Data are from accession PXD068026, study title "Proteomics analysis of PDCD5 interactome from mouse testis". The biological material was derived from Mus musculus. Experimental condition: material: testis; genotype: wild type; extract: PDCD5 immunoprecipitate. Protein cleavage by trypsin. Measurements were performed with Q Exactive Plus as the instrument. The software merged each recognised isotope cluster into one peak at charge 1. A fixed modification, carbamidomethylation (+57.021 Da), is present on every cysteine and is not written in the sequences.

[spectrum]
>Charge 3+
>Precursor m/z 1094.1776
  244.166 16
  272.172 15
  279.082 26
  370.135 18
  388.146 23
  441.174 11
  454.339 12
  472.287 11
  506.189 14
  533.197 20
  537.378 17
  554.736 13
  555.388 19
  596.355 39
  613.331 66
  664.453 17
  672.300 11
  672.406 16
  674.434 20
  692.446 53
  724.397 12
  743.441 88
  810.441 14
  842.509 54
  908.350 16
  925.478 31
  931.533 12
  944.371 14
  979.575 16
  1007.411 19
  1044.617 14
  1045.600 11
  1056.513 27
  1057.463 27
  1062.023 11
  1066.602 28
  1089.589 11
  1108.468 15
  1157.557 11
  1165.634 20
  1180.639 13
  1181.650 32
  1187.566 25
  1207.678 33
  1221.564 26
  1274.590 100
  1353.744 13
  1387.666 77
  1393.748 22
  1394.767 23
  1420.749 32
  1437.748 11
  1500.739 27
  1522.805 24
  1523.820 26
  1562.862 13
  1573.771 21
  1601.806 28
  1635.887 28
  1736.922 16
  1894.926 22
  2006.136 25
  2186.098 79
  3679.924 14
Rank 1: M(+15.99)MVDKDGDVTITNDGATILSMMDVDHQIAK, 45%; alternatively MM(+15.99)VDKDGDVTITNDGATILSMMDVDHQIAK, 40%
From protein: T-complex protein 1 subunit epsilon (Cct5, P80316)
Residues: 60-89
Protein's organism: Mus musculus
Neutral mass: 3279.511 Da
Labelled peaks under the best match: b2+ 279.082; int TNDG 388.146; b10++ 554.736; y5+ 596.355; b6-CH4SO+ 672.300; y7+ 810.441; b8+ 908.350; y8+ 925.478; b9+ 1007.411; y9+ 1056.513; b10+ 1108.468; b11-CH4SO+ 1157.557; y10+ 1187.566; b11+ 1221.564; y11+ 1274.590; y12+ 1387.666; y13+ 1500.739; y14+ 1601.806